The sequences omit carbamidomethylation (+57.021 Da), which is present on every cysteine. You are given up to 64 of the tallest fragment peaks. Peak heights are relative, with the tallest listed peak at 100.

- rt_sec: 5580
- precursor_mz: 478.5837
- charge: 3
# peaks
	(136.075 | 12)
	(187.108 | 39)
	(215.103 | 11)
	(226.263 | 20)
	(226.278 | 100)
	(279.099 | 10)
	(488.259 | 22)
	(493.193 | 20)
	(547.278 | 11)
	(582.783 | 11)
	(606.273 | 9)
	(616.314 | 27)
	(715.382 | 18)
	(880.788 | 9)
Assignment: DVYDIIVQNAQR
ID confidence: firm, 99%
Other possibilities: none
Modifications: none
Formula: C62H100N18O21
Monoisotopic mass: 1432.7310 Da
Matched intensity: 53%
Backbone bonds with an ion: 6 of 11
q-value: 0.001
Precursor neutral mass: 1432.729 Da
Identified fragments: Imm-Y 136.08, a2 187.11, b2 215.10, YD internal 279.10, y4 488.26, b4 493.19, b5 606.27, y5 616.31, y6 715.38

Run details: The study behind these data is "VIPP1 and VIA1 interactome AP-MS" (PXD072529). The study's record names Synechocystis sp. PCC 6803 and Chlamydomonas reinhardtii. Sample details: extract: co-immunoprecipitation eluate, in-gel trypsin digest. Protein digestion was performed with trypsin. Frag. method: HCD.